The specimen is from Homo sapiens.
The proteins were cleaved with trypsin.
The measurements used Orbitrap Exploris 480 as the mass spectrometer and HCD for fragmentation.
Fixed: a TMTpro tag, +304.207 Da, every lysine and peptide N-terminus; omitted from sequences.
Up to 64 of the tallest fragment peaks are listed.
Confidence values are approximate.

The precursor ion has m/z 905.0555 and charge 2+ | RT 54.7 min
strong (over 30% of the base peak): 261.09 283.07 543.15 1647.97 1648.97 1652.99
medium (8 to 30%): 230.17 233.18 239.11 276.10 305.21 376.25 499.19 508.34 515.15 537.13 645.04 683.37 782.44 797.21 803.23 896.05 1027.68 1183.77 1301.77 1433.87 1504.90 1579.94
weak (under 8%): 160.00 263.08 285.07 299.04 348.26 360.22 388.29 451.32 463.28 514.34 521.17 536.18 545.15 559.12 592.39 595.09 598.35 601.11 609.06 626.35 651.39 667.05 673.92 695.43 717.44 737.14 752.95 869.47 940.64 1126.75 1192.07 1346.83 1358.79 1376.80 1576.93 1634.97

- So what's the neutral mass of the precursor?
  Neutral mass: 1808.096 Da; formula: (m/z − 1.00728) × 2.

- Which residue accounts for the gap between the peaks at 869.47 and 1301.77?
  The interval measures 432.30 and matches lysine (K) with a TMTpro tag, residue mass 432.30.

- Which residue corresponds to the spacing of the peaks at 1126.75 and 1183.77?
  The interval measures 57.02 and matches glycine (G), residue mass 57.02.

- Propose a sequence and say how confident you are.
  ASYGVSKGK
Reliability: near certain
Runners-up: none in contention

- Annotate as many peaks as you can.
  451.32 is y(1), 508.34 is y(2), 940.64 is y(3), 1027.68 is y(4), 514.34 is y(4)²⁺, 1126.75 is y(5), 1183.77 is y(6), 592.39 is y(6)²⁺, 1346.83 is y(7), 673.92 is y(7)²⁺, 1433.87 is y(8), 717.44 is y(8)²⁺, 376.25 is b(1), 463.28 is b(2), 626.35 is b(3), 683.37 is b(4), 782.44 is b(5), 869.47 is b(6), 1301.77 is b(7), 651.39 is b(7)²⁺, 1358.79 is b(8), 348.26 is a(1), 598.35 is a(3), 896.05 is precursor-H2O²⁺, 305.21 is whole tag